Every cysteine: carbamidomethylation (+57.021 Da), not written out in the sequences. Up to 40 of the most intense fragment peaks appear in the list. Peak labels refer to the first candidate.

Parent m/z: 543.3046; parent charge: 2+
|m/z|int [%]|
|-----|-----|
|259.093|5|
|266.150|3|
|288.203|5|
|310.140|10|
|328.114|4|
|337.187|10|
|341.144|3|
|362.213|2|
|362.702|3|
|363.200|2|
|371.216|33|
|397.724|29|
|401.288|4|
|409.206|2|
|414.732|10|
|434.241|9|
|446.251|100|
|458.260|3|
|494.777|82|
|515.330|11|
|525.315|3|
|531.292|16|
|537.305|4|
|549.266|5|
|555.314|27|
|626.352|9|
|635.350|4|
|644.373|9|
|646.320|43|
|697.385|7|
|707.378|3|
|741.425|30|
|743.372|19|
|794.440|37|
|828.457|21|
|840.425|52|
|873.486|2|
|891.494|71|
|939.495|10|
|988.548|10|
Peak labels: y4 458.260, y5 +P 555.314, y6 +A 626.352, y7 +A 697.385, y8 +P 794.440, y8^2+ 397.724, y9 +P 891.494, y9^2+ 446.251, y10 +P 988.548, y10^2+ 494.777, b6 531.292, b9 +PPD 840.425, b10 +V 939.495, y5-H2O 537.305, y9-H2O 873.486, int PPA 266.150, int PPD 310.140, int PPAA 337.187, int PPDV 409.206, int PPPAA 434.241, int PAAPPD 549.266
Peptide call: PPPPAAPPDVK
Chance of being right: 99%
Mods: none | Formula: C51H80N12O14 | Error: +2.7 ppm | Bonds covered: 9 of 10 | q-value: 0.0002 | Protein match: Uncharacterized protein (MXAN_2454, Q1D9J9) | Location: 160-170 | Observed mass: 1084.595 Da | Termini: one end was not made by the enzyme

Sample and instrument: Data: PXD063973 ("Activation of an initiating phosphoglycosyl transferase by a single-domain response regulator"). The sample material stems from Myxococcus xanthus DK 1622. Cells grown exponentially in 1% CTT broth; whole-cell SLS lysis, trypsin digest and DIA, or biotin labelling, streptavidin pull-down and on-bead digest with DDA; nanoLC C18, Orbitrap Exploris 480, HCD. Experimental condition: strain: DK1622 background; material: cells. The digestion used trypsin. The instrument was Orbitrap Exploris 480, and the fragmentation method was HCD.